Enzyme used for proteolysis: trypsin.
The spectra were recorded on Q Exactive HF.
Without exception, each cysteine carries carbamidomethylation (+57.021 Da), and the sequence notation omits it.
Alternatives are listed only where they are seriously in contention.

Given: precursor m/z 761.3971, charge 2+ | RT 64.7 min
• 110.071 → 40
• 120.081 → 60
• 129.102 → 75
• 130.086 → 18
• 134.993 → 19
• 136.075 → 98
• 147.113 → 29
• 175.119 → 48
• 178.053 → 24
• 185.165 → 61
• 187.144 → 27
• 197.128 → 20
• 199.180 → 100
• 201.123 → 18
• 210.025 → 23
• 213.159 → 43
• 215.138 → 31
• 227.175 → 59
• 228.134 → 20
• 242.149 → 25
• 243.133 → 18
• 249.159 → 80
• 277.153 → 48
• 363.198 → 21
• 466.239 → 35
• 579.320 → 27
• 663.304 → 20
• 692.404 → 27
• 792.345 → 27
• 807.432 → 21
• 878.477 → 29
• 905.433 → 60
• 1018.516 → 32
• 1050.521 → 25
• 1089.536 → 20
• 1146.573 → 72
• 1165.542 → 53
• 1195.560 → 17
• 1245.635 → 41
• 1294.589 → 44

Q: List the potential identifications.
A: LYVGAILEQGDTSR
Confidence: 99%

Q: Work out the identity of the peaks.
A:
  136.075 Imm-Y
  175.119 y1
  228.134 VGA internal
  242.149 GAI internal
  249.159 a2
  277.153 b2
  363.198 y3
  663.304 y6
  792.345 y7
  905.433 y8
  1018.516 y9
  1089.536 y10
  1146.573 y11
  1245.635 y12